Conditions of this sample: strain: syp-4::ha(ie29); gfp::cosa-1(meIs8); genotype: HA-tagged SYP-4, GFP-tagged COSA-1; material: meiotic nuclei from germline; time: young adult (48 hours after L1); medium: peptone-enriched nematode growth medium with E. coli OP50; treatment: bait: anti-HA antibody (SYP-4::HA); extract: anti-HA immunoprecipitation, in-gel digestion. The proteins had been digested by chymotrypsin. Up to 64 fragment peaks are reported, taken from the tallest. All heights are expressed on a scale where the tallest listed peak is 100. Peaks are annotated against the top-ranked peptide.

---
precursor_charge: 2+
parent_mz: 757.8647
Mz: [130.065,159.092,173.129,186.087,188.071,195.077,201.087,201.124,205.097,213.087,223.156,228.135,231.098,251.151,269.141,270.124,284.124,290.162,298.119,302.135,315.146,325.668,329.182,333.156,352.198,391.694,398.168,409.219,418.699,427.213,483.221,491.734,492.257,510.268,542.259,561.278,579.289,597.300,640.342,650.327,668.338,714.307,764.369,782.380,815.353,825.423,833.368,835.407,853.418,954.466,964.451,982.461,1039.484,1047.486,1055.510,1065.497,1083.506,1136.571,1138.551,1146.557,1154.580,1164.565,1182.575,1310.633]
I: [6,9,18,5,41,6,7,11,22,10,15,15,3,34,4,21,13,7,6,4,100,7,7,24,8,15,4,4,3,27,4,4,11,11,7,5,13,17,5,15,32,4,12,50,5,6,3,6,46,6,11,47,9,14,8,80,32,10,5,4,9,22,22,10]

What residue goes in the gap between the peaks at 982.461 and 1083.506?
Spacing 101.045 -> threonine (T), residue mass 101.048.

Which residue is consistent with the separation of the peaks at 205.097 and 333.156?
Delta = 128.059; match: glutamine (Q) (residue mass 128.059).

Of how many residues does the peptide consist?
It contains 14 residues.

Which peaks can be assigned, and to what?
159.092,imm W
173.129,TV-CO internal
186.087,AN internal
201.087,AE internal
201.124,TV internal
205.097,y1+
213.087,ET-H2O internal
223.156,a2+
228.135,VQ internal
231.098,ET internal
251.151,b2+
284.124,AET-H2O internal
302.135,AET internal
315.146,y2-H2O+
325.668,b7-H2O++
329.182,TVQ internal
333.156,y2+
352.198,b3+
391.694,b8++
409.219,b4+
418.699,b9-NH3++
427.213,b9++
483.221,b10-NH3++
491.734,b10++
492.257,b5-H2O+
510.268,b5+
542.259,b11++
579.289,b6-H2O+
597.300,b6+
640.342,a7+
650.327,b7-H2O+
668.338,b7+
764.369,b8-H2O+
782.380,b8+
825.423,a9+
835.407,b9-H2O+
853.418,b9+
954.466,a10+
964.451,b10-H2O+
982.461,b10+
1055.510,a11+
1065.497,b11-H2O+
1083.506,b11+
1154.580,a12+
1164.565,b12-H2O+
1182.575,b12+
1310.633,b13+

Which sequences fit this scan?
1. HLTGTSANAETVQW (99%)

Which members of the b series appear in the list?
b2, b3, b4, b5, b6, b7, b8, b9, b10, b11, b12 and b13.

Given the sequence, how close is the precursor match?
Since the calculated m/z is 757.8653, the error works out to -0.8 ppm.